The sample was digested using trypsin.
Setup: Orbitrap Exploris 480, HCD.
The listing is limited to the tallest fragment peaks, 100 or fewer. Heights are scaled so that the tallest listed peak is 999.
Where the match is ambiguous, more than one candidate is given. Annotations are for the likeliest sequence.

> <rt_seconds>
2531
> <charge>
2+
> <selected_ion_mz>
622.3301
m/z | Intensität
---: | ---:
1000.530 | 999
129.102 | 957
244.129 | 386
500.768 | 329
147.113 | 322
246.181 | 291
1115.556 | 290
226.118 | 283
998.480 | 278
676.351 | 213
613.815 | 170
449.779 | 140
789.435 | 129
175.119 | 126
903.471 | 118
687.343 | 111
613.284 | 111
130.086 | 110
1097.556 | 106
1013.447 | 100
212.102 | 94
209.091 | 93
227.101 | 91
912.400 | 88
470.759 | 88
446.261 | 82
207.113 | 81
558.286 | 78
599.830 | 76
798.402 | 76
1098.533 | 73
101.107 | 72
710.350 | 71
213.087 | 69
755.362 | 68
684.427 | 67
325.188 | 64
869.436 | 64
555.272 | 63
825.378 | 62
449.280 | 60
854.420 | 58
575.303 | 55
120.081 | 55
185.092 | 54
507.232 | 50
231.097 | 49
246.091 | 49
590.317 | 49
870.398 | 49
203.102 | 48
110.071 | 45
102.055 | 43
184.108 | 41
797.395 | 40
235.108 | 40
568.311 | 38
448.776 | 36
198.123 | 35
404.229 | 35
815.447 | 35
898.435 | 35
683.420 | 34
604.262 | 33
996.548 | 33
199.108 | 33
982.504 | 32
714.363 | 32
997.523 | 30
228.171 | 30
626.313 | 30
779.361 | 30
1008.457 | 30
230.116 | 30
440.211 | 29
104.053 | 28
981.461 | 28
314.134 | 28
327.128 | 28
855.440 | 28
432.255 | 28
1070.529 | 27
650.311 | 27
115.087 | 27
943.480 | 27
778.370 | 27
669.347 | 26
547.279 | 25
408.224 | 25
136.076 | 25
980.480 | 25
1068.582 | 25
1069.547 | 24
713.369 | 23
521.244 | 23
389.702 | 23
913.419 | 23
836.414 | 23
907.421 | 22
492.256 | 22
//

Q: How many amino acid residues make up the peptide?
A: 11 residues in total.

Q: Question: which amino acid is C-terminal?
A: Lysine, i.e. K.

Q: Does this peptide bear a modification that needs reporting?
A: Negative.

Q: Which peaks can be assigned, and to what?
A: [(101.107, "a1"), (102.055, "imm E"), (129.102, "y1-H2O"), (130.086, "y1-NH3"), (147.113, "y1"), (184.108, "int. PN-CO"), (185.092, "int. DP-CO"), (203.102, "int. TE-CO"), (212.102, "int. PN"), (213.087, "int. DP"), (226.118, "b2-H2O"), (227.101, "b2-NH3"), (228.171, "y2-H2O"), (231.097, "int. TE"), (244.129, "b2"), (246.181, "y2"), (325.188, "int. PNL"), (327.128, "int. DPN"), (440.211, "int. DPNL"), (446.261, "y4"), (492.256, "y9-NH3(2+)"), (500.768, "y9(2+)"), (558.286, "y10(2+)"), (568.311, "b5"), (575.303, "y5"), (613.815, "precursor-NH3(2+)"), (626.313, "int. PNLTEA"), (676.351, "y6"), (789.435, "y7"), (798.402, "b7"), (869.436, "b8"), (903.471, "y8"), (981.461, "b9-NH3"), (998.480, "b9"), (1000.530, "y9"), (1069.547, "a10"), (1097.556, "b10"), (1098.533, "y10-NH3"), (1115.556, "y10")]

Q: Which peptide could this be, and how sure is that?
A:
1. KDPNLTEAEVK [very high]

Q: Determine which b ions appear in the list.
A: b2, b5, b7, b8, b9 and b10.

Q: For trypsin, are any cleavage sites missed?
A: The enzyme failed to cut after K1, giving a count of 1.